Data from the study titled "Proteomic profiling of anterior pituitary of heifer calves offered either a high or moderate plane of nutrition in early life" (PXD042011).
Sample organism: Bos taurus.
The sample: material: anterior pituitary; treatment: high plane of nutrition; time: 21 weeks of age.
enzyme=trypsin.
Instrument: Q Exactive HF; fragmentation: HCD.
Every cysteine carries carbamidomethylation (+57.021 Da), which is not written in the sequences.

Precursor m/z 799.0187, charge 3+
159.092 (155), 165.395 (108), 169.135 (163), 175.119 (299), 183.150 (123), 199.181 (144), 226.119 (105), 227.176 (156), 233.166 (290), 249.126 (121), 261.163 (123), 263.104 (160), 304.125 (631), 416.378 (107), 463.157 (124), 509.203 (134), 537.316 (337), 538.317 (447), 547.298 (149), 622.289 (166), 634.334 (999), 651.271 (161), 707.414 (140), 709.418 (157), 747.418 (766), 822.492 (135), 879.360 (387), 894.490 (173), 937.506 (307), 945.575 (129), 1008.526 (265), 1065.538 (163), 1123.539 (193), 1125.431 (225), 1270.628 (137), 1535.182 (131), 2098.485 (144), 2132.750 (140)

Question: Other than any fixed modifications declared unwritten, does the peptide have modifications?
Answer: None.

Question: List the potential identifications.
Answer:
#1 RYSDEGGNMDFDNFISCLVR (almost certain)

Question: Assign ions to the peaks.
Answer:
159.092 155 ?
165.395 108 ?
169.135 163 ?
175.119 299 y1
183.150 123 ?
199.181 144 ?
226.119 105 ?
227.176 156 ?
233.166 290 ?
249.126 121 ?
261.163 123 ?
263.104 160 internal DF
304.125 631 ?
416.378 107 ?
463.157 124 ?
509.203 134 ?
537.316 337 ?
538.317 447 ?
547.298 149 y4
622.289 166 ?
634.334 999 y5
651.271 161 b5
707.414 140 ?
709.418 157 ?
747.418 766 y6
822.492 135 ?
879.360 387 b8
894.490 173 y7
937.506 307 ?
945.575 129 ?
1008.526 265 y8
1065.538 163 ?
1123.539 193 y9
1125.431 225 b10
1270.628 137 y10
1535.182 131 ?
2098.485 144 ?
2132.750 140 ?